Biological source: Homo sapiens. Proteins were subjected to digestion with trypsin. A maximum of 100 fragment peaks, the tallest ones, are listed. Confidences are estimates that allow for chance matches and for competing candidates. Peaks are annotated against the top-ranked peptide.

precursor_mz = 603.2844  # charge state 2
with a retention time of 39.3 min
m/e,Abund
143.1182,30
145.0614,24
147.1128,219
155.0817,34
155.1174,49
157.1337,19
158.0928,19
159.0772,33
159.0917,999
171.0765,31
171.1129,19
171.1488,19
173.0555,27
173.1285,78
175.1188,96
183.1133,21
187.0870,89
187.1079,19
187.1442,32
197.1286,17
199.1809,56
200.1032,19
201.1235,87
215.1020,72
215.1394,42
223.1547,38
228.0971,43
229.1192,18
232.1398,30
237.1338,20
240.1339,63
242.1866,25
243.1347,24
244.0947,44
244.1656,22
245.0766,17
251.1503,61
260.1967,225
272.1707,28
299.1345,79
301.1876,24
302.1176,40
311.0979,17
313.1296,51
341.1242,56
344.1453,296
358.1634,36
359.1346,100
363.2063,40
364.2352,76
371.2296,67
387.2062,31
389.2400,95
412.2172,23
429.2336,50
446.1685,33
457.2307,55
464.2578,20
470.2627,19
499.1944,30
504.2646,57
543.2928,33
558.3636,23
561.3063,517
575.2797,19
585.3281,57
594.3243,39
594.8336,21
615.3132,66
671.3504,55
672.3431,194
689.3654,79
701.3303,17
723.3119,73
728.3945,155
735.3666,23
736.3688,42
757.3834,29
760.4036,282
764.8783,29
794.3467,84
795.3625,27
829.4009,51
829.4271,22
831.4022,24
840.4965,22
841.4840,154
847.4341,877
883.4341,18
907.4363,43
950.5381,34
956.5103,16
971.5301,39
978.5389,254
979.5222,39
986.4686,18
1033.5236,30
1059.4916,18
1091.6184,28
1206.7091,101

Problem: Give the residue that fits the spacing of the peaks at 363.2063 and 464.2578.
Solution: The separation is 101.0515, consistent with threonine (T) at residue mass 101.0477.

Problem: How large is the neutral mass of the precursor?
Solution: Result 1204.554 Da; calc: (m/z − 1.00728) × 2.

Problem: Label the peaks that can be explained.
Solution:
Imm-W 159.09
y8 847.43
y5 561.31
y7 760.40
y2 260.20
y1 147.11
y6-NH3 672.34
b3 359.13
y6 689.37
b3-H2O 341.12
y6-H2O 671.35
y3 363.21
int(PTC) 302.12
int(SA) 159.08
b4 446.17
y5-H2O 543.29
y9 1033.52
b5-H2O 499.19
b2 173.06
y2-H2O 242.19
a2 145.06
y8-H2O 829.43
y4 464.26
int(AQ) 200.10

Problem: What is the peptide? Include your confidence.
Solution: DGWSAQPTCIK
Confidence in the match: near certain, 99%

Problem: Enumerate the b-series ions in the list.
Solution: b2, b3 and b4.